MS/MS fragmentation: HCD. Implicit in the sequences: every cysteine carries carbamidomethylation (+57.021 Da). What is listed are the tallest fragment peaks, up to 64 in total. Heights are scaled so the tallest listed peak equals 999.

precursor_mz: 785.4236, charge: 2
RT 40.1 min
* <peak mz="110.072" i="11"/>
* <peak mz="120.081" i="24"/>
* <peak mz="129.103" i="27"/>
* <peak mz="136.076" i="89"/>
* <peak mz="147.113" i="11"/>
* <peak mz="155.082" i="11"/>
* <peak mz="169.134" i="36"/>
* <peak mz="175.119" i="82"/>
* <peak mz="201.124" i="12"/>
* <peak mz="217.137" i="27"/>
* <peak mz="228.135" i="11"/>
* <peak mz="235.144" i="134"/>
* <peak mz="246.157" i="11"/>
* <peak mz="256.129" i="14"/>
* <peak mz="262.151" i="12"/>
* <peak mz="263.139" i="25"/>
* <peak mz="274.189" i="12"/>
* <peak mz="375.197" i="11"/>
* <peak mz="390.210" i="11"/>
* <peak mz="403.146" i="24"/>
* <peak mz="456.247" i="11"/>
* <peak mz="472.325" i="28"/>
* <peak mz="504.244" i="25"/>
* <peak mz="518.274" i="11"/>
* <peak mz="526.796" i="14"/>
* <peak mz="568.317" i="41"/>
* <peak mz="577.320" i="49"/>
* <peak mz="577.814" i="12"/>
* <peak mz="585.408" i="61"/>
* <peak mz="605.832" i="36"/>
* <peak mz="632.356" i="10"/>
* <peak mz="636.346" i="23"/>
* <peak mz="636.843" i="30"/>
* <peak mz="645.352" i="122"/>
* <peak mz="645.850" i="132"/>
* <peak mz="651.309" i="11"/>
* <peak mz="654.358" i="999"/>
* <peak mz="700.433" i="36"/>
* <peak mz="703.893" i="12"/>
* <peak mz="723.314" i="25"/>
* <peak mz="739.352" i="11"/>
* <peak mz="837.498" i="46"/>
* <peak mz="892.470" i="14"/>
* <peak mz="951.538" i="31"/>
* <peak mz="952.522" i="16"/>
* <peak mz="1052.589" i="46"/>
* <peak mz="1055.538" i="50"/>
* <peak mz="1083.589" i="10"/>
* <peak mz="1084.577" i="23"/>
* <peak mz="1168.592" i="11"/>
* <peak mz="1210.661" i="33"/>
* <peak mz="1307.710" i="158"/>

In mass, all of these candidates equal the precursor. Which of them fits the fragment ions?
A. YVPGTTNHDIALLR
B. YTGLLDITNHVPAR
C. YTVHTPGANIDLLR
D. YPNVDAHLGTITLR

A
A count of matched b and y ions gives 15 for A, 4 for B, 2 for C and 2 for D.

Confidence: secure
Explained peaks:
110.07,H immonium
136.08,Y immonium
155.08,int PG
175.12,y1
235.14,a2
256.13,int PGT
263.14,b2
472.33,y4
526.80,y9 2+
568.32,y10-H2O 2+
577.32,y10 2+
585.41,y5
605.83,y11 2+
645.35,y12-H2O 2+
645.85,y12-NH3 2+
654.36,y12 2+
700.43,y6
703.89,y13 2+
837.50,y7
951.54,y8
1052.59,y9
1210.66,y11
1307.71,y12